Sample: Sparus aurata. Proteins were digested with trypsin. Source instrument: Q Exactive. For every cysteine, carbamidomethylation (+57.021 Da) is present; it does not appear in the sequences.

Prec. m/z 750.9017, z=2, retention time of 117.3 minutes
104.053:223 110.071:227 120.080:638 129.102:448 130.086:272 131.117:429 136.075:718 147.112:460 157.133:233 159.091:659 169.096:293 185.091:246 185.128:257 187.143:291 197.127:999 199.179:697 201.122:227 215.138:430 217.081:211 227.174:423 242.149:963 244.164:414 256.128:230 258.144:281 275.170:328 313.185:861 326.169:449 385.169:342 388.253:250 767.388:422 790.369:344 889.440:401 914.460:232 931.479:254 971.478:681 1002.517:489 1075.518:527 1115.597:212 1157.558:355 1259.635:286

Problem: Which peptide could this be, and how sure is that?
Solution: {"LQALWVTCDGLPK": "90%"}

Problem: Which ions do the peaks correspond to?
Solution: 147.112 [y1] | 244.164 [y2] | 790.369 [y7] | 889.440 [y8] | 1075.518 [y9] | 1259.635 [y11] | 242.149 [b2] | 313.185 [b3] | 129.102 [y1-H2O] | 130.086 [y1-NH3] | 159.091 [Imm-W]
Probably co-isolated: SPAEIAELVVDNSR (2+), giving 185.091 [b2] | 256.128 [b3] | 385.169 [b4] | 931.479 [y8] | 1002.517 [y9] | 1115.597 [y10]